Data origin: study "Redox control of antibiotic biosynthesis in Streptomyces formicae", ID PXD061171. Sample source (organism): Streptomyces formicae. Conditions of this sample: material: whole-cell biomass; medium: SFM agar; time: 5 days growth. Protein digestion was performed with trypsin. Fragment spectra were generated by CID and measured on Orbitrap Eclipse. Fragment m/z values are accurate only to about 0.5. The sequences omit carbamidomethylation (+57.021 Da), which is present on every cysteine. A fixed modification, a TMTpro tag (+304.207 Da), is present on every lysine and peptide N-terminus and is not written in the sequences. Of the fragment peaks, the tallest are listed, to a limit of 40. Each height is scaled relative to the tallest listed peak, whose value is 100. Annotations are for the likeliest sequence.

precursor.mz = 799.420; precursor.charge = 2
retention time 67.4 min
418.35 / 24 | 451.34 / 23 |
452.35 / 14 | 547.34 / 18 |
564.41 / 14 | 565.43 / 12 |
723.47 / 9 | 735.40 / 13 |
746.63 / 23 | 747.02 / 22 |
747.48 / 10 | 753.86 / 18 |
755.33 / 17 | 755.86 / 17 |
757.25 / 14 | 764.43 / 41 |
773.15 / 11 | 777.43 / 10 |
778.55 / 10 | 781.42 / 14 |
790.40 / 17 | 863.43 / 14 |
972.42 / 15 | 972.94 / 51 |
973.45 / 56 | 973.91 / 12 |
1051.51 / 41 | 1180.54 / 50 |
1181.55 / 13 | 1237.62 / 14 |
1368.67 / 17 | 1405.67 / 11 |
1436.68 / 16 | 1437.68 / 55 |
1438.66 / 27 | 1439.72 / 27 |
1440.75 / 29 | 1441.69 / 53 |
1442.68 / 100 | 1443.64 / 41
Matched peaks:
418.35  b1
547.34  b2
735.40  y6
764.43  b4
790.40  p-H2O^2
863.43  b5
1051.51  y9
1180.54  y10
1181.55  y10 M+1
1237.62  b8
1405.67  b10-H2O
Interpretation: LEGCVTCLSVR (near certain, 99%)
Monoisotopic mass: 1596.8288 Da | Intensity explained: 26% | Bond coverage: 5 of 10 | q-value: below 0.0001